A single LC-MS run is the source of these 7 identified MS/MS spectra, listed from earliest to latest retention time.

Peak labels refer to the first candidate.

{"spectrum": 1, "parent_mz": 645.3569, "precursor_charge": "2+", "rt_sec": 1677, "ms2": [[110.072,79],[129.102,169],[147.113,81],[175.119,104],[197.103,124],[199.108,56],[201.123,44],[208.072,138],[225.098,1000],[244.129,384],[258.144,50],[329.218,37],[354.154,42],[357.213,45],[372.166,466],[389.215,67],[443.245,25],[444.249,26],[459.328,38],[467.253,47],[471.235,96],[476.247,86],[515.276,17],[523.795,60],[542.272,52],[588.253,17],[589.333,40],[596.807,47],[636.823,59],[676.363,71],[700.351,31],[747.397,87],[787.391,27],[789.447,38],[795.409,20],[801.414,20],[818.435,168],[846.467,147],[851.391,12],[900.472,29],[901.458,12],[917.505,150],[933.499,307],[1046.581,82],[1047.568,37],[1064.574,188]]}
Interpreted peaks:
- 147.113: y1 +K
- 459.328: y4 +LKA
- 789.447: y8
- 846.467: y9 +G
- 933.499: y10 +S
- 467.253: y10(2+)
- 1046.581: y11 +I
- 523.795: y11(2+)
- 244.129: b3 +SGV
- 357.213: b4 +I
- 444.249: b5 +S
- 129.102: y1-H2O
- 201.123: y2-NH3
- 329.218: y3-NH3
- 258.144: internal ISG
Rank 1: SGVISGGASDLKAK (fairly confident, 90%)
Chemical formula: C54H96N16O20 | Precursor mass error: +0.4 ppm | Cleavages seen: 6 of 13 | Order not fixed by the main ion series: S1-V3, G7-D10, L11-A13

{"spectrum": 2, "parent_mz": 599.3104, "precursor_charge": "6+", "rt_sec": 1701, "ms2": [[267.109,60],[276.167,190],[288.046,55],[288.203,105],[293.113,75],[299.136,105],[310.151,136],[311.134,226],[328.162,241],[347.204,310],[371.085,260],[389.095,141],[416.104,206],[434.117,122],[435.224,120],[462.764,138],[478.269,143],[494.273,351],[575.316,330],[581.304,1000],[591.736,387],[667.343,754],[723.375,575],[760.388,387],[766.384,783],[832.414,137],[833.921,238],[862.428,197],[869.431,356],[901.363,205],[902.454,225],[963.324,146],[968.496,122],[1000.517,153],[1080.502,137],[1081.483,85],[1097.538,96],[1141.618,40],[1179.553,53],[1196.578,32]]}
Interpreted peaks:
- 462.764: y7(2+)
- 833.921: y14(2+)
- 902.454: y15(2+) +H
- 1000.517: y17(2+) +PV
- 667.343: y17(3+)
- 723.375: y19(3+) +PA
- 328.162: b3 +QAQ
- 1097.538: b11
- 1196.578: b12 +V
- 310.151: b3-H2O
- 311.134: b3-NH3
- 1080.502: b11-NH3
- 1179.553: b12-NH3
Rank 1: QAQPSSKPASDVVQPAPVHTQGQVNDENRRPPR (fairly confident, 90%)
Chemical formula: C150H244N52O51 | Precursor mass error: +2.5 ppm | Cleavages seen: 8 of 32 | Order not fixed by the main ion series: Q1-Q3, P4-D11, V13-Q14, P15-A16, P17-V18, T20-D26, E27-R33

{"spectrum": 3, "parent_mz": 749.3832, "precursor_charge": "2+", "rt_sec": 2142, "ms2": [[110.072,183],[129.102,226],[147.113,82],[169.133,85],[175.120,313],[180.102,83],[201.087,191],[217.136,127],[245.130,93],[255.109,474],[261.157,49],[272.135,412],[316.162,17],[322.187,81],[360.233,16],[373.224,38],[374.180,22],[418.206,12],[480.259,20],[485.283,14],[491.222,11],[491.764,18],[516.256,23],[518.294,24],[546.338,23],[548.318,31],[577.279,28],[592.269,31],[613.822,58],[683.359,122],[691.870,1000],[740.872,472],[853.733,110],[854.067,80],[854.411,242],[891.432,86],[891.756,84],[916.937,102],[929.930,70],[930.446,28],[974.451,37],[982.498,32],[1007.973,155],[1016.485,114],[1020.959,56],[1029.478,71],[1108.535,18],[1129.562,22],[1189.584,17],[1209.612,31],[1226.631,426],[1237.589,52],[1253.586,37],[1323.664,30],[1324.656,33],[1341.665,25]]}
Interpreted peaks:
- 175.120: y1 +R
- 480.259: y4 +FSA
- 854.411: y7 +PYN
- 982.498: y8 +K
- 491.764: y8(2+)
- 1129.562: y9 +F
- 1226.631: y10 +P
- 613.822: y10(2+)
- 691.870: y11(2+) +R
- 272.135: b2 +DR
- 516.256: b4 +PF
- 1323.664: b11
- 316.162: y3-NH3
- 577.279: y5-NH3
- 1209.612: y10-NH3
- 683.359: y11-NH3(2+)
- 255.109: b2-NH3
- 740.872: prec-NH3(2+)
- 245.130: internal PF
- 373.224: internal PFK
- 1324.656: b11 isotope
Rank 1: DRPFKPYNFSAR (confident, 99%)
Chemical formula: C69H100N20O18 | Precursor mass error: -0.4 ppm | Cleavages seen: 7 of 11 | Order not fixed by the main ion series: P6-N8, F9-A11

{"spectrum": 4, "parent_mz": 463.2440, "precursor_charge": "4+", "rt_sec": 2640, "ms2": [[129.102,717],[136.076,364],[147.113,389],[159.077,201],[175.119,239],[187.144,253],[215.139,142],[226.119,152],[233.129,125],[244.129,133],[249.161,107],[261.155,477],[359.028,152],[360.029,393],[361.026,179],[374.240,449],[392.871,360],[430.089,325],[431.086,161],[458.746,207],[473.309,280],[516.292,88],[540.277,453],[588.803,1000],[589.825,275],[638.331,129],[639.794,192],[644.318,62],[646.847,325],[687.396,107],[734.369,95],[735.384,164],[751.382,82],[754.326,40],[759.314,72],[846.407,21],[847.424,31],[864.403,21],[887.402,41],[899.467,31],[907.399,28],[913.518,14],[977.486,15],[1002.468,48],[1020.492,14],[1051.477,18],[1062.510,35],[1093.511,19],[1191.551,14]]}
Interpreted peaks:
- 147.113: y1 +K
- 261.155: y2 +N
- 374.240: y3 +I
- 473.309: y4 +V
- 687.396: y6 +DV
- 759.314: b7
- 887.402: b8 +K
- 639.794: b11(2+) +YID
- 129.102: y1-H2O
- 244.129: y2-NH3
- 159.077: a2
- 136.076: Imm-Y
Rank 1: GEGKEEEKYIDVVINK (confident, 99%)
Chemical formula: C81H132N20O29 | Precursor mass error: -0.0 ppm | Cleavages seen: 8 of 15 | Order not fixed by the main ion series: G1-E7, Y9-I10

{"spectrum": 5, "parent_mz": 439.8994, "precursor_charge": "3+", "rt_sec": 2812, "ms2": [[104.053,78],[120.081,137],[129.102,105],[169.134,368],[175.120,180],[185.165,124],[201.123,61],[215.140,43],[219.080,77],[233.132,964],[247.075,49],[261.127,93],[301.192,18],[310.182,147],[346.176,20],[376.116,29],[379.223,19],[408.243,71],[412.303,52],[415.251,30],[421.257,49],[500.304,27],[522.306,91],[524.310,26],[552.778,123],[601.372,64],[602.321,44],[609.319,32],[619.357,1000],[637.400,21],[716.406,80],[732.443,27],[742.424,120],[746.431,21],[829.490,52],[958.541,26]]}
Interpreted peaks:
- 175.120: y1 +R
- 601.372: y5
- 301.192: y5(2+)
- 716.406: y6 +D
- 829.490: y7 +I
- 415.251: y7(2+)
- 958.541: y8 +E
- 201.123: a2
- 104.053: Imm-M
Rank 1: LDMEIDGQKLR (fairly confident, 90%)
Chemical formula: C55H96N16O19S | Precursor mass error: +0.4 ppm | Cleavages seen: 5 of 10 | Order not fixed by the main ion series: L1-M3, G7-L10

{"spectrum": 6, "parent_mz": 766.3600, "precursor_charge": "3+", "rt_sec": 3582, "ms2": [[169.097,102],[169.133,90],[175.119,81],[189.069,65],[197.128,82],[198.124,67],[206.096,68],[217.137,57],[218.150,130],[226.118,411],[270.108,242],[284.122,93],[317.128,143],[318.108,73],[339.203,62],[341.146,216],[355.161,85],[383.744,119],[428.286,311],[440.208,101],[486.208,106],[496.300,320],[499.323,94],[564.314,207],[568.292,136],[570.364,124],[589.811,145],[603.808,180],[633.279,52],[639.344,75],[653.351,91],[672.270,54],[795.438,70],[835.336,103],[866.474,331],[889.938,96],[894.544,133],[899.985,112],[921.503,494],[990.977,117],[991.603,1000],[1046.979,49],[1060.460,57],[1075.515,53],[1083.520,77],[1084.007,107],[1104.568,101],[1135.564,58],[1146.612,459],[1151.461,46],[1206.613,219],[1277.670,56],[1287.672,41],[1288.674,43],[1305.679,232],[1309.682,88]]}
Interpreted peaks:
- 218.150: y2 +AK
- 921.503: y9
- 1146.612: y11 +PQ
- 1309.682: y12 +Y
- 889.938: y17(2+)
- 990.977: y19(2+) +SD
- 1083.520: y21(2+) +GQ
- 189.069: b2 +MG
- 317.128: b3 +Q
- 1151.461: b11
Rank 1: MGQSDFGAGHYPQPSATFSLAK (fairly confident, 90%)
Chemical formula: C102H149N27O32S | Precursor mass error: -0.0 ppm | Cleavages seen: 8 of 21 | Order not fixed by the main ion series: S4-D5, F6-H10, P12-Q13, P14-L20, A21-K22
Looks chimeric with: APADLGKGGVPGDAVPGAPVAAPLAK/3 at m/z 766.09, with b2 169.097, b4 355.161, y4 428.286, y5 499.323, y6 570.364, b10 866.474, y10 894.544, b14 1206.613, b15 1305.679

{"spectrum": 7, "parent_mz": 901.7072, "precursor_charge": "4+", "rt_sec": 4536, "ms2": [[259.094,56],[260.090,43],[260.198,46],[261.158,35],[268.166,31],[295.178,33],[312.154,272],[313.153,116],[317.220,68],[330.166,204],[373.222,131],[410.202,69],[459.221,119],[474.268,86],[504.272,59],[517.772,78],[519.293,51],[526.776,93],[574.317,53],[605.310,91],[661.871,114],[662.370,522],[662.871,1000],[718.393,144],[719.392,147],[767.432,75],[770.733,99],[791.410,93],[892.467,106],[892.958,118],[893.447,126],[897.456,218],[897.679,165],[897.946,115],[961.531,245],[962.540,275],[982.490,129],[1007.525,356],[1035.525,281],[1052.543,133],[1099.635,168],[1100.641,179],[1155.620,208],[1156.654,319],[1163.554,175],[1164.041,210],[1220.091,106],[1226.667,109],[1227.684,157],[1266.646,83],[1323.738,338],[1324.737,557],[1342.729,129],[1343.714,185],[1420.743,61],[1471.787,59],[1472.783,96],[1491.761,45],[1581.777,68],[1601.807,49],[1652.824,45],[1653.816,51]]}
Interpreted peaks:
- 317.220: y3 +IGK
- 519.293: y5 +MA
- 1007.525: y9
- 504.272: y9(2+)
- 1266.646: y11 +MK
- 1581.777: y13 +WE
- 1652.824: y14 +A
- 1163.554: y20(2+)
- 1220.091: y21(2+) +I
- 1052.543: b10
- 526.776: b10(2+)
- 892.467: y8-H2O
- 893.447: y8-NH3
- 295.178: b3-H2O
- 410.202: b4-H2O
- 1035.525: b10-NH3
- 517.772: b10-H2O(2+)
- 574.317: b11-H2O(2+)
- 897.456: prec-NH3(4+)
- 1653.816: y14 isotope
Rank 1: QAIDQGRSPVIIDNTNTQAWEMKPYVEMAIGK (fairly confident, 90%)
Chemical formula: C157H251N43O50S2 | Precursor mass error: +3.8 ppm | Cleavages seen: 9 of 31 | Order not fixed by the main ion series: Q1-V10, D13-Q18, W20-E21, M22-K23, P24-E27, M28-A29, I30-K32
Looks chimeric with: SLEEGEGPIAVIMTPTR/2 at m/z 900.46, with b3 330.166, y3 373.222, y4 474.268, y5 605.310, y6 718.393

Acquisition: Derived from Mus musculus. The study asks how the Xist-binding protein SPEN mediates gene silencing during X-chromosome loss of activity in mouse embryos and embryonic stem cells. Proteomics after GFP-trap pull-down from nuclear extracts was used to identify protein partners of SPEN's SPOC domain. Conditions of this sample: material: nuclear extract; extract: GFP-trap immunoprecipitate. Protein cleavage by trypsin. Spectra were acquired by HCD fragmentation; the instrument was Q Exactive HF-X.